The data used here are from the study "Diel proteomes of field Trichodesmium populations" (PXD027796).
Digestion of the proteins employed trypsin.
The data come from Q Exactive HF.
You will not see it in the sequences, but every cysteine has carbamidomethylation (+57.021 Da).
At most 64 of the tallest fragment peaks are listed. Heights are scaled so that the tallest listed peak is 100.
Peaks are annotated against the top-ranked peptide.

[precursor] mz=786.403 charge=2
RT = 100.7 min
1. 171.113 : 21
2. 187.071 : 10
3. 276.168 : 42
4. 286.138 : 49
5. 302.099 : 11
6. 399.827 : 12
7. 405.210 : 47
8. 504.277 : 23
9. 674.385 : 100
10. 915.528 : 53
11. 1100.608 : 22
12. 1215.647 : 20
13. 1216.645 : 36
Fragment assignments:
- y2, 276.168
- y3, 405.210
- y4, 504.277
- y6, 674.385
- y8, 915.528
- y10, 1100.608
- y11, 1215.647
- b2, 171.113
- b3, 286.138
- internal DA, 187.071
- internal DAD, 302.099
Peptide candidates:
1) AVDADGQQLGIVETR (secure)
Modified residues: none
Cleavages seen: 9 of 14
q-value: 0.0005
Measured neutral mass: 1570.791 Da
Order not shown by the fragments: A1-V2, G6-Q7, Q8-L9, G10-I11, T14-R15